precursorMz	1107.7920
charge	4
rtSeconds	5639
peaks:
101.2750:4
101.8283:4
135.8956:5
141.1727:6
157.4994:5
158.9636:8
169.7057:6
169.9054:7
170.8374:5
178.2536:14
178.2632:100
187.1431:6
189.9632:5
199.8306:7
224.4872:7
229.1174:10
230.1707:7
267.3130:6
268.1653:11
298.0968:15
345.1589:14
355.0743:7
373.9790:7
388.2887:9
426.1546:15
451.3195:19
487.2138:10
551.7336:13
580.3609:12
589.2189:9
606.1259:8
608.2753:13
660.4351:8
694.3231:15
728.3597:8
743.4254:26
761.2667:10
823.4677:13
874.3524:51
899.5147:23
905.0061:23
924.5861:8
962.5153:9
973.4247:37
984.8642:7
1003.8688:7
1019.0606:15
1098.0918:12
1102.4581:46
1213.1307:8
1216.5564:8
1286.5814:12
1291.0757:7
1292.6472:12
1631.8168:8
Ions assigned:
451.3195: y1
580.3609: y2
743.4254: y3
899.5147: y5
823.4677: y9^2
905.0061: y10^2
962.5153: y11^2
1019.0606: y12^2
1098.0918: y14^2
1292.6472: y17^2
298.0968: b2
426.1546: b3
589.2189: b4
761.2667: b6
874.3524: b7
973.4247: b8
487.2138: b8^2
1102.4581: b9
551.7336: b9^2
608.2753: b10^2
1286.5814: b11
694.3231: b12^2
229.1174: int. VE
345.1589: int. IC(+57.02)A
660.4351: int. AK(+304.21)GV
Match: C(+57.02)HQYDGLVELATIC(+57.02)ALC(+57.02)NDSALDYNEAK(+304.21)GVYEK(+304.21) (0.99)
Monoisotopic mass: 4427.1369 Da
Precursor mass error: +0.4 ppm
Share of listed intensity explained: 59%
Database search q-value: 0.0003
Source protein: Sarcoplasmic/endoplasmic reticulum calcium ATPase 2 (Atp2a2, O55143)
Measured neutral mass: 4427.139 Da
Residues the ladder does not order: C1-H2, D5-G6, I13-L16, C17-D19, S20-A21, N25-K28, G29-V30

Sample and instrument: In terms of species, the sample is from Mus musculus. Recorded for this sample: material: heart. The peptides come from proteins digested with trypsin. Fragmentation was carried out by HCD, with Orbitrap Fusion Lumos as the instrument.